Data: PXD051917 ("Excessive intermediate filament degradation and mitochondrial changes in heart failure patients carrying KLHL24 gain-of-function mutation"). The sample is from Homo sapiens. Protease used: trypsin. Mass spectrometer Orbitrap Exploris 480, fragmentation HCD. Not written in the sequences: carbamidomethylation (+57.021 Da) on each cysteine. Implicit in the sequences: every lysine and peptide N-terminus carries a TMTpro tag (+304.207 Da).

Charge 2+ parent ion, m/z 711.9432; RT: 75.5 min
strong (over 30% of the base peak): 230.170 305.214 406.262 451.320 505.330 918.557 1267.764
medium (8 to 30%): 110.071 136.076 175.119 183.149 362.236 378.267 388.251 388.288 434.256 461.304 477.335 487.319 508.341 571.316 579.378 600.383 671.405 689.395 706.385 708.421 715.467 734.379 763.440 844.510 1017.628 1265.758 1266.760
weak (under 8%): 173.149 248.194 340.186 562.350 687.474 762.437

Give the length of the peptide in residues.
It has 7 residues.

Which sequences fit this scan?
TVPIEQK
How sure: 99%

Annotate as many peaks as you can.
305.214 intact tag | 340.186 internal-PIE | 378.267 a1 | 406.262 b1 | 451.320 y1 | 477.335 a2 | 487.319 b2-H2O | 505.330 b2 | 562.350 y2-NH3 | 579.378 y2 | 687.474 a4 | 708.421 y3 | 715.467 b4 | 844.510 b5 | 918.557 y5 | 1017.628 y6

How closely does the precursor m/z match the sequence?
Theory gives m/z 711.9442; the error is then -1.4 ppm.

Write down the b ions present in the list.
b1, b2, b4 and b5.